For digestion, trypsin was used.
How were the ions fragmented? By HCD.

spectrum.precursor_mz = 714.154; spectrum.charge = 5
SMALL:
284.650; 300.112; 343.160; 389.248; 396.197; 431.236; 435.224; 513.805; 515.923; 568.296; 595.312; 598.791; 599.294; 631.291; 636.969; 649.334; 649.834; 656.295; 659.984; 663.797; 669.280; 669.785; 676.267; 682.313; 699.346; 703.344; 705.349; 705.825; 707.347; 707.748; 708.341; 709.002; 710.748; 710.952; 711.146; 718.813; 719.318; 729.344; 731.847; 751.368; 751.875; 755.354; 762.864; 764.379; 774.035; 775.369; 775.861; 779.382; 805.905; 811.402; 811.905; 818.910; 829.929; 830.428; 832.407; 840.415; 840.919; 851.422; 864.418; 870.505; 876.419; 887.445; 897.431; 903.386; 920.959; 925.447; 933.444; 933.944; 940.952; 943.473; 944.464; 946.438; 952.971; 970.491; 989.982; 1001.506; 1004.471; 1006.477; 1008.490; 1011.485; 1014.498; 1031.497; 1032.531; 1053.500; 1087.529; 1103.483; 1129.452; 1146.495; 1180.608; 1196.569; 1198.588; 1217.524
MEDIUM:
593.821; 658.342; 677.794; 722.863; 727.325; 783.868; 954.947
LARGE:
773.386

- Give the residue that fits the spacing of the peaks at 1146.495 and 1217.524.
  The difference is 71.029, which corresponds to alanine (A), residue mass 71.037.

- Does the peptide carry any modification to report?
  Yes, it is modified: carbamylation on the N-terminus and carbamidomethylation on C21.

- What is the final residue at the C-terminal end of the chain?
  Arginine (R)

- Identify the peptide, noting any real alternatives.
  1. [Carbamyl]-KGEREEMQDAHVILNDITEEC[Carbamidomethyl]RPPSSLITR	very high, 99%

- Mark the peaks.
  343.160 is internal LND, 389.248 is y(3), 513.805 is y(9)++, 515.923 is y(13)+++, 593.821 is y(10)++, 636.969 is b(16)+++, 649.334 is y(11)-H2O++, 649.834 is y(11)-NH3++, 658.342 is y(11)++, 669.280 is b(11)-NH3++, 669.785 is b(11)-NH3++ M+1, 677.794 is b(11)++, 708.341 is b(18)+++, 710.748 is precursor-NH3^5, 710.952 is precursor-NH3^5 M+1, 711.146 is precursor-NH3^5 M+2, 718.813 is b(12)-NH3++, 719.318 is b(12)-NH3++ M+1, 722.863 is y(12)++, 727.325 is b(12)++, 751.368 is b(19)+++, 764.379 is y(13)-H2O++, 773.386 is y(13)++, 783.868 is b(13)++, 829.929 is y(14)++, 830.428 is y(14)++ M+1, 840.415 is b(14)++, 840.919 is b(14)++ M+1, 870.505 is y(8), 887.445 is y(15)++, 897.431 is b(15)++, 903.386 is b(7), 944.464 is y(16)++, 946.438 is b(16)-NH3++, 954.947 is b(16)++, 1011.485 is b(17)++, 1053.500 is b(18)-NH3++, 1129.452 is b(9)-NH3, 1146.495 is b(9), 1217.524 is b(10)

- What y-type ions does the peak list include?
  y3, y8, y9, y10, y11, y12, y13, y14, y15 and y16.